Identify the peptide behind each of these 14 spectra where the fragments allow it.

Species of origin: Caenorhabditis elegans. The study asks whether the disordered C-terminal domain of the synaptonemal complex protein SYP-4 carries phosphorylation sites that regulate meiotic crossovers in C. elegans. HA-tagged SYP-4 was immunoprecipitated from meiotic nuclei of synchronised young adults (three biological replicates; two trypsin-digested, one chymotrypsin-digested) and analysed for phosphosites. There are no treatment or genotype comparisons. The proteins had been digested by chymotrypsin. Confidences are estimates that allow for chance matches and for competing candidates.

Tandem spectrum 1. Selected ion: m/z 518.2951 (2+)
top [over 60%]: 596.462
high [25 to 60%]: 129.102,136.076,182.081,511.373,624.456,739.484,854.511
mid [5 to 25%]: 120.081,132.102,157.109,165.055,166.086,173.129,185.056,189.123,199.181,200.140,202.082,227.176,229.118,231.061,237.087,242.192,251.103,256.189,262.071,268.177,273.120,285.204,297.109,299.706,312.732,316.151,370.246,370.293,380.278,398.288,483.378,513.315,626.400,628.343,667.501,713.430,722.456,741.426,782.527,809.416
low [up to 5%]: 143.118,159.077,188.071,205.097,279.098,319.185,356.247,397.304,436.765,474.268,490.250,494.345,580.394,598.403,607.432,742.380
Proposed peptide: RKILIDDY
Est. probability: 0.90
Alternative assignments: none
Peak annotations: {"182.081": "y1 +Y", "297.109": "y2 +D", "285.204": "b2 +RK", "398.288": "b3 +I", "511.373": "b4 +L", "256.189": "b4++", "624.456": "b5 +I", "312.732": "b5++", "739.484": "b6 +D", "370.246": "b6++", "854.511": "b7 +D", "279.098": "y2-H2O", "268.177": "b2-NH3", "380.278": "b3-H2O", "494.345": "b4-NH3", "607.432": "b5-NH3", "722.456": "b6-NH3", "370.293": "a3", "483.378": "a4", "596.462": "a5", "199.181": "int. IL-CO", "227.176": "int. IL", "229.118": "int. ID", "231.061": "int. DD", "136.076": "Y immonium"}

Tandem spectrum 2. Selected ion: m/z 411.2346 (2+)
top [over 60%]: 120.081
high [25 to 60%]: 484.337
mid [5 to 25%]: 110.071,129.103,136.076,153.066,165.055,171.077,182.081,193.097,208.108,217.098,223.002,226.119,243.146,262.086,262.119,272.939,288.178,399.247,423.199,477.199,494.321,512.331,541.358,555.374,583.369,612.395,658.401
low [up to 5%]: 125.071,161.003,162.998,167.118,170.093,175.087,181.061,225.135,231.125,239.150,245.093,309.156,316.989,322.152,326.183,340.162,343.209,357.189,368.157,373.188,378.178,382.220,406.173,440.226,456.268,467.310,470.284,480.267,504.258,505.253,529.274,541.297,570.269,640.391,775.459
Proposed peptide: RNKIAGY
Est. probability: 0.65
Alternative assignments: none
Peak annotations: {"182.081": "y1 +Y", "399.247": "b3 +RNK", "512.331": "b4 +I", "583.369": "b5 +A", "640.391": "b6 +G", "382.220": "b3-NH3", "494.321": "b4-H2O", "484.337": "a4", "555.374": "a5", "612.395": "a6", "136.076": "Y immonium"}

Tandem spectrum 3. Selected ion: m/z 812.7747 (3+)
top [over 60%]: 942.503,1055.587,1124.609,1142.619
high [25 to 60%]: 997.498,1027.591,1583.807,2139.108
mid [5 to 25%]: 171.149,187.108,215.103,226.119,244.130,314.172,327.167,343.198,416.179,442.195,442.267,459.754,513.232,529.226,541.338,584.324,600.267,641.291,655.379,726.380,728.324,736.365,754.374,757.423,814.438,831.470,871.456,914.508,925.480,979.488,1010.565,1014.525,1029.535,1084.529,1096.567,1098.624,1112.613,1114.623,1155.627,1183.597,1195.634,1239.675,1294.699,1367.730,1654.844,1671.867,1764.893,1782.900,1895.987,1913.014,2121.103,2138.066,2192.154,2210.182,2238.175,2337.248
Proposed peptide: none found

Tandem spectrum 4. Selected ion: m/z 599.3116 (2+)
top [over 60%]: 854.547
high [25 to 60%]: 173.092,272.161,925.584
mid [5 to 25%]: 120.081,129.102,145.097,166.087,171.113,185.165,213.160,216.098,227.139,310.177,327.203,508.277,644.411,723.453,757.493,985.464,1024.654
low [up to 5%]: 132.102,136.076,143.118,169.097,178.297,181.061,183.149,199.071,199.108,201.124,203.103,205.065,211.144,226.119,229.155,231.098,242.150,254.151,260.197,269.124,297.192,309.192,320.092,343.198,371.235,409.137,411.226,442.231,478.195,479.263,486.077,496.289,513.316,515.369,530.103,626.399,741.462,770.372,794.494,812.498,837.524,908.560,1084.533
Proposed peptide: IVSQFDPTKY
Est. probability: 0.90
Alternative assignments: none
Source protein: PDZ domain-containing protein (CELE_ZK849.1, O18301)
Organism: Caenorhabditis elegans
Peak annotations: {"310.177": "y2 +KY", "411.226": "y3 +T", "508.277": "y4 +P", "770.372": "y6 +FD", "985.464": "y8 +SQ", "1084.533": "y9 +V", "213.160": "b2 +IV", "185.165": "a2", "120.081": "F immonium", "136.076": "Y immonium"}

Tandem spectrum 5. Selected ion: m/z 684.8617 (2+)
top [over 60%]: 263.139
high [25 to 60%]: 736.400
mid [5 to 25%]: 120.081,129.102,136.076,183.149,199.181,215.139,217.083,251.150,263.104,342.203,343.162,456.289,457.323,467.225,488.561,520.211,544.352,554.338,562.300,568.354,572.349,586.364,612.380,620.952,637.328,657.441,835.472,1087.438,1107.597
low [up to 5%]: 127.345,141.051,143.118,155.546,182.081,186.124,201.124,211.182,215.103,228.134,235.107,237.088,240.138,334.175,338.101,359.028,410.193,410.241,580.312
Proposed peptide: LHDTIGVVEAAPF
Est. probability: 0.99
Alternative assignments: none
Source protein: Coatomer subunit alpha (copa-1, Q9N4H7)
Organism: Caenorhabditis elegans
Peak annotations: {"263.139": "y2 +PF", "334.175": "y3 +A", "251.150": "b2 +LH", "467.225": "b4 +DT", "580.312": "b5 +I", "637.328": "b6 +G", "736.400": "b7 +V", "835.472": "b8 +V", "562.300": "b5-H2O", "215.139": "int. TI", "217.083": "int. DT", "120.081": "F immonium"}

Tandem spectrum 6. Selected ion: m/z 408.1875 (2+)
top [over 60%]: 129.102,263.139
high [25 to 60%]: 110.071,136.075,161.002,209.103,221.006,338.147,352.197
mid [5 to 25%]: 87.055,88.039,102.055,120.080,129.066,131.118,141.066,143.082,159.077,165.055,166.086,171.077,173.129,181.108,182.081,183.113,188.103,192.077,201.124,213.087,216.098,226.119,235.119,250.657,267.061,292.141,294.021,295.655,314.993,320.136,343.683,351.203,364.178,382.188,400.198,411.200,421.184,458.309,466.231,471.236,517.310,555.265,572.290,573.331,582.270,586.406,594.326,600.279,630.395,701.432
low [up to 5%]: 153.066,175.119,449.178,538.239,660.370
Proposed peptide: NTEAHPF
Est. probability: 0.95
Alternative assignments: none
Source protein: alpha-1,2-Mannosidase (mans-1, P90787)
Organism: Caenorhabditis elegans
Peak annotations: {"166.086": "y1 +F", "263.139": "y2 +P", "400.198": "y3 +H", "471.236": "y4 +A", "600.279": "y5 +E", "216.098": "b2 +NT", "382.188": "y3-H2O", "582.270": "y5-H2O", "87.055": "a1", "188.103": "a2", "320.136": "int. EAH-H2O", "338.147": "int. EAH", "102.055": "E immonium", "110.071": "H immonium", "120.080": "F immonium"}

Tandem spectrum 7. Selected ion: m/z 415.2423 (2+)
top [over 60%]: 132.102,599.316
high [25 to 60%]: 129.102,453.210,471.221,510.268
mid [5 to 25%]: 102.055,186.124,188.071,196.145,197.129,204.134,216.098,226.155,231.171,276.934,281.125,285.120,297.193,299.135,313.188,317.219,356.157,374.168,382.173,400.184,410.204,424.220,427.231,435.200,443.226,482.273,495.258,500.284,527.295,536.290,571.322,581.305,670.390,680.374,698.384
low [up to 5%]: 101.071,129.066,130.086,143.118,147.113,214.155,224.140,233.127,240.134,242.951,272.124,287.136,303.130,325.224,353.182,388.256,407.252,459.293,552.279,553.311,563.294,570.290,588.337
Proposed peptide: KPSNTAVL
Est. probability: 0.85
Alternative assignments: none
Source protein: Multifunctional fusion protein (alh-6, G5EC31)
Organism: Caenorhabditis elegans
Peak annotations: {"132.102": "y1 +L", "231.171": "y2 +V", "226.155": "b2 +KP", "313.188": "b3 +S", "427.231": "b4 +N", "599.316": "b6 +TA", "698.384": "b7 +V", "410.204": "b4-NH3", "510.268": "b5-H2O", "581.305": "b6-H2O", "680.374": "b7-H2O", "571.322": "a6", "670.390": "a7", "216.098": "int. NT", "281.125": "int. PSN-H2O", "285.120": "int. SNT-H2O", "287.136": "int. NTA", "299.135": "int. PSN", "303.130": "int. SNT", "374.168": "int. SNTA", "400.184": "int. PSNT", "471.221": "int. PSNTA", "570.290": "int. PSNTAV"}

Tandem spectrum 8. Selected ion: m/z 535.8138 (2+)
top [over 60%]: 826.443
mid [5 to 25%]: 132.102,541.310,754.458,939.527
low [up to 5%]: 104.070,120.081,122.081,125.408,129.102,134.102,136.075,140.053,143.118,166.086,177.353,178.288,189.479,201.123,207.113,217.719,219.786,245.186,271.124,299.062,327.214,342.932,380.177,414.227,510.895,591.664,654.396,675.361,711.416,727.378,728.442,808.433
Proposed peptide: VARVDIGDIL
Est. probability: 0.95
Alternative assignments: none
Source protein: Large ribosomal subunit protein uL16 (rpl-10L, Q09533)
Organism: Caenorhabditis elegans
Peak annotations: {"132.102": "y1 +L", "245.186": "y2 +I", "327.214": "b3 +VAR", "541.310": "b5 +VD", "654.396": "b6 +I", "711.416": "b7 +G", "826.443": "b8 +D", "939.527": "b9 +I", "808.433": "b8-H2O", "143.118": "a2"}

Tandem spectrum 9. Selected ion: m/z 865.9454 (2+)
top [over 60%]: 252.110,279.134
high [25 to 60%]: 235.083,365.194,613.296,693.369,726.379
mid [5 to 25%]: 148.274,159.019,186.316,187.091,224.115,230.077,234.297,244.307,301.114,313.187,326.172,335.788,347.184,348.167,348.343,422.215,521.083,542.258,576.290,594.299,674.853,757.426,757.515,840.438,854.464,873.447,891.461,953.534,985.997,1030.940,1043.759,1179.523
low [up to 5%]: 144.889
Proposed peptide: NHLGTAVFPSKNDALF
Est. probability: 0.90
Alternative assignments: none
Source protein: Prolyl 4-hydroxylase subunit alpha-2 (phy-2, Q20065)
Organism: Caenorhabditis elegans
Peak annotations: {"891.461": "y8", "252.110": "b2 +NH", "365.194": "b3 +L", "422.215": "b4 +G", "594.299": "b6 +TA", "693.369": "b7 +V", "840.438": "b8 +F", "873.447": "y8-H2O", "674.853": "y13-H2O++", "235.083": "b2-NH3", "347.184": "b3-H2O", "348.167": "b3-NH3", "576.290": "b6-H2O", "224.115": "a2", "230.077": "int. ND", "301.114": "int. NDA", "313.187": "int. PSK", "542.258": "int. PSKND", "613.296": "int. PSKNDA"}

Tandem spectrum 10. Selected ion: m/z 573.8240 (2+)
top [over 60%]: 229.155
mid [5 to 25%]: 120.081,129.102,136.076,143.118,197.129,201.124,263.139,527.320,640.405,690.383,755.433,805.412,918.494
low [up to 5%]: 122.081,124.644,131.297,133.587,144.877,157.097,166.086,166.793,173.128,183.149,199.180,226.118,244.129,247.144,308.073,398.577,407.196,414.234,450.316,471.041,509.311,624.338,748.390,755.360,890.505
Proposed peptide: GLDKLIDYPL
Est. probability: 0.90
Alternative assignments: none
Source protein: CUB-like domain-containing protein (dod-24, Q9XUH3)
Organism: Caenorhabditis elegans
Peak annotations: {"229.155": "y2 +PL", "414.234": "b4", "527.320": "b5 +L", "640.405": "b6 +I", "755.433": "b7 +D", "918.494": "b8 +Y", "509.311": "b5-H2O", "143.118": "a2", "890.505": "a8", "244.129": "int. DK", "136.076": "Y immonium"}

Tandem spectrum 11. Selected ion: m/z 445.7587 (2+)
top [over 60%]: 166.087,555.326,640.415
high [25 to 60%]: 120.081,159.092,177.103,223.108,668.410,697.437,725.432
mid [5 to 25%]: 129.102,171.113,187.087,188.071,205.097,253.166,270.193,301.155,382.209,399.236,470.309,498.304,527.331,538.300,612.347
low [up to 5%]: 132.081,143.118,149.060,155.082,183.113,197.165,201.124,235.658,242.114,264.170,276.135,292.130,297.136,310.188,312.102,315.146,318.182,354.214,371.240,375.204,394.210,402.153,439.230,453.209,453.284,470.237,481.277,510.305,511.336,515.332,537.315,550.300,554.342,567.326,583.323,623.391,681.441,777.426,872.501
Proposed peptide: IREVGLGF
Est. probability: 0.98
Alternative assignments: none
Source protein: Small ribosomal subunit protein uS17 (rps-11, Q20206)
Organism: Caenorhabditis elegans
Peak annotations: {"166.087": "y1 +F", "223.108": "y2 +G", "777.426": "y7", "270.193": "b2 +IR", "399.236": "b3 +E", "498.304": "b4 +V", "555.326": "b5 +G", "668.410": "b6 +L", "725.432": "b7 +G", "205.097": "y2-H2O", "318.182": "y3-H2O", "375.204": "y4-H2O", "253.166": "b2-NH3", "382.209": "b3-NH3", "481.277": "b4-NH3", "537.315": "b5-H2O", "538.300": "b5-NH3", "354.214": "b7-H2O++", "371.240": "a3", "470.309": "a4", "527.331": "a5", "640.415": "a6", "697.437": "a7", "143.118": "int. GL-CO", "171.113": "int. GL", "120.081": "F immonium"}

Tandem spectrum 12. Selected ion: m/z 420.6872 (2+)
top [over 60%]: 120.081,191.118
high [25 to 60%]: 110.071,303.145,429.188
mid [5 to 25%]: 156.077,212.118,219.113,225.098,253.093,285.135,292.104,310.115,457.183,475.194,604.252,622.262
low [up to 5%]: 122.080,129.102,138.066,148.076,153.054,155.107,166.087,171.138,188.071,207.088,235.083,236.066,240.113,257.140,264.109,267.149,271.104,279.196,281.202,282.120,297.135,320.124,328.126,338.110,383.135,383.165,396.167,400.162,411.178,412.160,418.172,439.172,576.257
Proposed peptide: AFFGDHF
Est. probability: 0.95
Alternative assignments: none
Source protein: C-type lectin domain-containing protein (clec-79, Q20528)
Organism: Caenorhabditis elegans
Peak annotations: {"166.087": "y1 +F", "303.145": "y2 +H", "418.172": "y3 +D", "475.194": "y4 +G", "622.262": "y5 +F", "219.113": "b2 +AF", "148.076": "y1-H2O", "285.135": "y2-H2O", "400.162": "y3-H2O", "457.183": "y4-H2O", "604.252": "y5-H2O", "191.118": "a2", "225.098": "int. DH-CO", "253.093": "int. DH", "310.115": "int. GDH", "320.124": "int. FGD", "110.071": "H immonium", "120.081": "F immonium"}

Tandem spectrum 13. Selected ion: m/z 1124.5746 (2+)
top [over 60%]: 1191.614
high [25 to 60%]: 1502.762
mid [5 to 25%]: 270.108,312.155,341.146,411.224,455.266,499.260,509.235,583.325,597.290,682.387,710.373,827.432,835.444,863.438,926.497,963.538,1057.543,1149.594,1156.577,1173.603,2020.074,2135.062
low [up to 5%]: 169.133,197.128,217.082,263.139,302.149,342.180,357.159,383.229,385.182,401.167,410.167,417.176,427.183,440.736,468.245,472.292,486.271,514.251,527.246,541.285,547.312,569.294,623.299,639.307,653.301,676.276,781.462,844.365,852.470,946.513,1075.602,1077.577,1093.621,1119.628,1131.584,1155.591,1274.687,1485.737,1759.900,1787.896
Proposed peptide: (+42.01)-ADRREPIPVDPVDVGELSEL
Est. probability: 0.90
Alternative assignments: none
Source protein: PCI domain-containing protein (rpn-5, Q19324)
Organism: Caenorhabditis elegans
Peak annotations: {"1057.543": "y10", "2020.074": "y18", "385.182": "b3 +(+42.01)-ADR", "541.285": "b4 +R", "1191.614": "b10", "1502.762": "b13 +PVD", "1787.896": "b16 +VGE", "653.301": "b5-NH3", "863.438": "b7-NH3", "1173.603": "b10-H2O", "1485.737": "b13-NH3", "1759.900": "a16", "169.133": "int. PV-CO", "197.128": "int. PV", "217.082": "int. SE", "312.155": "int. PVD", "401.167": "int. DVGE", "411.224": "int. VDPV", "427.183": "int. DPVD", "468.245": "int. PVDVG", "597.290": "int. PVDVGE"}

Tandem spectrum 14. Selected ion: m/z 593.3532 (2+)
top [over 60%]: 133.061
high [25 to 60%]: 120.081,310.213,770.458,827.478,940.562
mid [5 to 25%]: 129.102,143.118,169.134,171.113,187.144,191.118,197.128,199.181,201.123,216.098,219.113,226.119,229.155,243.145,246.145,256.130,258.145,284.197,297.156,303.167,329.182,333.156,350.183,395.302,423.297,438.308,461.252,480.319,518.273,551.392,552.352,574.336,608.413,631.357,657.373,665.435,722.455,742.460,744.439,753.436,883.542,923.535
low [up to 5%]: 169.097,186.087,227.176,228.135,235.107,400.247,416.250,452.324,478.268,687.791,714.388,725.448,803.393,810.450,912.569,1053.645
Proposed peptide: not identified